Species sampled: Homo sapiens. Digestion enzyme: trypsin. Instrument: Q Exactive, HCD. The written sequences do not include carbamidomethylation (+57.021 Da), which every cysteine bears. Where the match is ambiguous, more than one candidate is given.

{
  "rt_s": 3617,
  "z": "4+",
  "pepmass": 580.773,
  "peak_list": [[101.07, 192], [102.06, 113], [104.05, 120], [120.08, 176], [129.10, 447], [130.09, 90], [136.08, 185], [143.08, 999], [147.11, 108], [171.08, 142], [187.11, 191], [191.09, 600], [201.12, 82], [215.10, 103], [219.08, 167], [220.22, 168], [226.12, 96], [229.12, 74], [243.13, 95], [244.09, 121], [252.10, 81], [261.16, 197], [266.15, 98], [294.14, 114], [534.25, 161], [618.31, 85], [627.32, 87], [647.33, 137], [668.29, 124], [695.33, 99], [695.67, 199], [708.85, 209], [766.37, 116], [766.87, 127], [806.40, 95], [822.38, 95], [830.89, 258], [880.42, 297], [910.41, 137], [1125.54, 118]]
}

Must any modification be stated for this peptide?
No reportable modification.

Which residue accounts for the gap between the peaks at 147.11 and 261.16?
The difference is 114.05, which corresponds to asparagine (N), residue mass 114.04.

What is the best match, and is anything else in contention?
  SMQDVVEDYKSKYEDEINK (confident, 99%)

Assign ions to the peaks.
- immonium Q, 101.07
- immonium E, 102.06
- immonium M, 104.05
- y1-H2O, 129.10
- y1-NH3, 130.09
- immonium Y, 136.08
- y1, 147.11
- int(DV-CO), 187.11
- a2, 191.09
- int(VE-CO), 201.12
- int(DV), 215.10
- b2, 219.08
- int(VE), 229.12
- int(EI), 243.13
- int(QD), 244.09
- y2, 261.16
- y5, 618.31
- y10 2+, 627.32
- y11 2+, 708.85
- y12 2+, 766.37
- y12 2+ isotope, 766.87
- y13-NH3 2+, 822.38
- y13 2+, 830.89
- y14 2+, 880.42
- y7, 910.41
- y9, 1125.54

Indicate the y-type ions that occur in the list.
y1, y2, y5, y7, y9, y10, y11, y12, y13 and y14.

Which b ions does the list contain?
b2.

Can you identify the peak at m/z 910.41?
The peak at m/z 910.41 is assigned to y7, which represents the last 7 residues (YEDEINK), charge 1+.

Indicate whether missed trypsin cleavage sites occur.
Missed sites: 2, after K10 and K12.